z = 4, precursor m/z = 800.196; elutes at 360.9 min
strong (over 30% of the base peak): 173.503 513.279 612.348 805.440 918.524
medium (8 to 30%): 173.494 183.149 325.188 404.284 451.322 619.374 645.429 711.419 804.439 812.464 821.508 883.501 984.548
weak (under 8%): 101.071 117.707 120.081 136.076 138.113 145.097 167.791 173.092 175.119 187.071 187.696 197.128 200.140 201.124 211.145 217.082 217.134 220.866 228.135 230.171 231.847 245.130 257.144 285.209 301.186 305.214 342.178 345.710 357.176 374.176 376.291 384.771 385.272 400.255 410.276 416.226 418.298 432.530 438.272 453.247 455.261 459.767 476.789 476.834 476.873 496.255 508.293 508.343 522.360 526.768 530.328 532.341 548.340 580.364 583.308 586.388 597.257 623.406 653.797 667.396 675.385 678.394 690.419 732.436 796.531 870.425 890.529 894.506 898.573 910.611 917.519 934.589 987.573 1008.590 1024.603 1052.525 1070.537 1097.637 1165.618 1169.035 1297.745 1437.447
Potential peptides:
  [TMTpro]-VGSAADIPINISETDLSLLTATVVPPSGR - secure
Elemental formula: C134[13C]7H238N34[15N]2O47
Theoretical neutral mass: 3196.7516 Da
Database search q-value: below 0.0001
Source protein: Filamin-A (Flna, Q8BTM8)
Protein positions: 1965-1993
Taxon: Mus musculus
Stretches of unproven order: G2-S3, P8-L16, S17-L18, P26-G28
Labelled peaks: [(175.12, "y1"), (416.23, "y4"), (513.28, "y5"), (257.14, "y5++"), (612.35, "y6"), (711.42, "y7"), (812.46, "y8"), (883.50, "y9"), (984.55, "y10"), (1097.64, "y11"), (1297.75, "y13"), (404.28, "b1"), (548.34, "b3"), (619.37, "b4"), (690.42, "b5"), (805.44, "b6"), (918.52, "b7"), (496.26, "y5-NH3"), (530.33, "b3-H2O"), (376.29, "a1"), (890.53, "a7"), (145.10, "TA-CO internal"), (173.09, "TA internal"), (183.15, "IP-CO internal"), (187.07, "AD internal"), (197.13, "VP internal"), (200.14, "IN-CO internal"), (201.12, "IS internal"), (211.15, "IP internal"), (217.08, "SE internal"), (228.14, "IN internal"), (325.19, "PIN internal"), (438.27, "IPIN internal"), (305.21, "intact tag")]

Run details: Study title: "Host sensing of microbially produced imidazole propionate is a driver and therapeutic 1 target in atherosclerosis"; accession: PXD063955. Organism: Mus musculus. Protease: trypsin. Note that the data were acquired on Orbitrap Fusion with HCD fragmentation.